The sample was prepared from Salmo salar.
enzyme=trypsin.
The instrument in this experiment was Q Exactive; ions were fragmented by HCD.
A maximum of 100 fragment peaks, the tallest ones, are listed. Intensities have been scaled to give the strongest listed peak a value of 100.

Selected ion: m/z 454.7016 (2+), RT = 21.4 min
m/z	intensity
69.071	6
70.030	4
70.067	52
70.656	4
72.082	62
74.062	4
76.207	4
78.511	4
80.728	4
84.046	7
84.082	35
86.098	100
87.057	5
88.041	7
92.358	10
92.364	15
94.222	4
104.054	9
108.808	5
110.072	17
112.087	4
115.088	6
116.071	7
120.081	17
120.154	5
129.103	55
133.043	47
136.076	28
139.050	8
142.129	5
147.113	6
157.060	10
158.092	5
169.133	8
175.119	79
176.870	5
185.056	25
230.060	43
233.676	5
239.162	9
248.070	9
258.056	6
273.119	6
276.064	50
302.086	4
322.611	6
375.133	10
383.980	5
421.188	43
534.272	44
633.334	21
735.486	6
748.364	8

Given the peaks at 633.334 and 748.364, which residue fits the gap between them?
Delta = 115.030; match: aspartate (D) (residue mass 115.027).

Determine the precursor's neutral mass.
By the relation M = (m/z − 1.00728) × 2, M is 907.389 Da.

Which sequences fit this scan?
C(cam)DVIMDR
Estimated confidence: 0.98
Lower-ranked matches: none found

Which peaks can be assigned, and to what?
y1+ at 175.119; y3+ at 421.188; y4+ at 534.272; y5+ at 633.334; y6+ at 748.364; b2+ at 276.064; b3+ at 375.133; y1-NH3+ at 158.092; y2-NH3+ at 273.119; b2-H2O+ at 258.056; a1+ at 133.043; a2+ at 248.070; imm V at 72.082; imm L/I at 86.098; imm D at 88.041; imm M at 104.054; imm R-NH3 at 112.087

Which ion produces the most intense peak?
Identity of m/z 86.098: imm L/I - the immonium ion of leucine or isoleucine.

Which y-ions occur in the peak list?
y1, y3, y4, y5 and y6.

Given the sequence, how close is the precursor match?
Compared with the calculated m/z (454.7019), the error amounts to -0.6 ppm.

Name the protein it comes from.
Hyperosmotic glycine rich protein (LOC100136385, Q7ZYV6), residues 34 to 40; number of other genes with the same peptide: 2.